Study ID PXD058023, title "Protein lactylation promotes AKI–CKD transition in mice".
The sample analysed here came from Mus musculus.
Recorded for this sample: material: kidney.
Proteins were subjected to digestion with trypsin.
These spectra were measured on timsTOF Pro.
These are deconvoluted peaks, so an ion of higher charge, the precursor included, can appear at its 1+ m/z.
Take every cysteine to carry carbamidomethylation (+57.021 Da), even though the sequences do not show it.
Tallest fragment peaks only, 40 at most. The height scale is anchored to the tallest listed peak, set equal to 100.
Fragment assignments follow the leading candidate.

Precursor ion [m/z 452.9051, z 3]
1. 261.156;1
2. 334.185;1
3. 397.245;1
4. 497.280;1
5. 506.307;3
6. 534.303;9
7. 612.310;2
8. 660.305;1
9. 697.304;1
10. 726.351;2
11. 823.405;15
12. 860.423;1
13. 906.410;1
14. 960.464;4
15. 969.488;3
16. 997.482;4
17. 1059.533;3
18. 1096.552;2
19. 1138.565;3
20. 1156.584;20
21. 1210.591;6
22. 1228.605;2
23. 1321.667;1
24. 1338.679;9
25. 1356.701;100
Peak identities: 1356.701 -> prec | 1156.584 -> y10 | 823.405 -> y7 | 534.303 -> b4 | 1210.591 -> b10 | 960.464 -> y8 | 997.482 -> b8 | 1138.565 -> y10-H2O | 1059.533 -> y9 | 506.307 -> a4 | 969.488 -> a8 | 1096.552 -> b9 | 612.310 -> y5 | 726.351 -> y6 | 397.245 -> b3 | 860.423 -> b7 | 497.280 -> y4 | 334.185 -> int(PVH) | 660.305 -> int(PVHPND) | 261.156 -> y2
Peptide call: K[Lactyl]PVHPNDHVNK, probability 90%
PTMs: lactylation on K1
Elemental formula: C59H93N19O18
Calculated mass: 1355.6946 Da